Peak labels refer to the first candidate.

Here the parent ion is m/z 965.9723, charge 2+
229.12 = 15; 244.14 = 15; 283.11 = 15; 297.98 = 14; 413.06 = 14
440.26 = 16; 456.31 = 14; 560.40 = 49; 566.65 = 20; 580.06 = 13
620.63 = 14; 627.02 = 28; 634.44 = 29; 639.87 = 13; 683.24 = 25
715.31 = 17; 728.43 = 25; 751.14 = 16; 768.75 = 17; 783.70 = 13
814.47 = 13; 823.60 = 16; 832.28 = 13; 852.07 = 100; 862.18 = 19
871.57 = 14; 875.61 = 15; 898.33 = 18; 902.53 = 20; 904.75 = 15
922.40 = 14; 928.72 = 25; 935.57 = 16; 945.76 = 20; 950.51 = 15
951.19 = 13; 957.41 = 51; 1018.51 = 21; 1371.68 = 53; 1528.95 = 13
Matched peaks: {"b2": 229.12, "y6": 560.40, "b6": 814.47, "y16^2": 852.07, "b17^2": 928.72, "parent-H2O^2": 957.41, "y11": 1018.51, "b12": 1371.68}
Possible peptides:
1. IDRENWVGQASDLAGSRG	high, 90%
Elemental formula: C80H127N27O29
Monoisotopic mass: 1929.9293 Da
Precursor mass error: +0.4 ppm
Bonds covered: 5 of 17
Taxon: Methylorubrum extorquens
Precursor neutral mass: 1929.930 Da
Order not shown by the fragments: I1-D2, R3-W6, G8-D12, L13-R17

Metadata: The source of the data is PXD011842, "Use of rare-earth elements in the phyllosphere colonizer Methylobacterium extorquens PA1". The biological material was derived from Methylorubrum extorquens PA1. Sample conditions: strain: PA1; material: bacterial cells. Enzymatic digestion was performed using trypsin. Mass spectrometer: Orbitrap Fusion. Fragmentation method: HCD. Fragments were measured at unit resolution, so match them within 0.5 m/z.